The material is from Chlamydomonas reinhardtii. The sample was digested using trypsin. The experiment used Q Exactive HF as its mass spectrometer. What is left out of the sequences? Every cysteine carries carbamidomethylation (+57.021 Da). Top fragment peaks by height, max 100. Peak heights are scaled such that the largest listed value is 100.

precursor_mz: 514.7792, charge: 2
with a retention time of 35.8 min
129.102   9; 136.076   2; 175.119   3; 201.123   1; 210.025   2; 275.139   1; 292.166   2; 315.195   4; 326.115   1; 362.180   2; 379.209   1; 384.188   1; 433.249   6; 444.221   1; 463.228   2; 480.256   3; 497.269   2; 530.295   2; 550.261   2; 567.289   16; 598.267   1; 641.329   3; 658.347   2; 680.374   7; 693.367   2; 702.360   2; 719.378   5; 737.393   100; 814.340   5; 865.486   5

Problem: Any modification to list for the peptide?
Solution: Negative.

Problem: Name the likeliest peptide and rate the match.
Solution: YKGISTGFR
Confidence: 99%
Alternative assignments: none close

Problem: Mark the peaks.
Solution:
175.119	y1
379.209	y3
480.256	y4
567.289	y5
680.374	y6
737.393	y7
865.486	y8
433.249	y8^2+
292.166	b2
362.180	y3-NH3
463.228	y4-NH3
550.261	y5-NH3
719.378	y7-H2O
275.139	b2-NH3
201.123	int(IS)
136.076	Imm-Y

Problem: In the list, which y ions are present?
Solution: y1, y3, y4, y5, y6, y7 and y8.

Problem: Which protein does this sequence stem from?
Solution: CR057 protein (CHLRE_03g172300v5, Q84X74), residues 97 to 105.

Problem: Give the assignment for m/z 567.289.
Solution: The peak at m/z 567.289 comes from y5, that is, the last 5 residues (STGFR), charge 1+.

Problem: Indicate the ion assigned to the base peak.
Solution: Ion y7 is the peak at m/z 737.393: the last 7 residues (GISTGFR), charge 1+.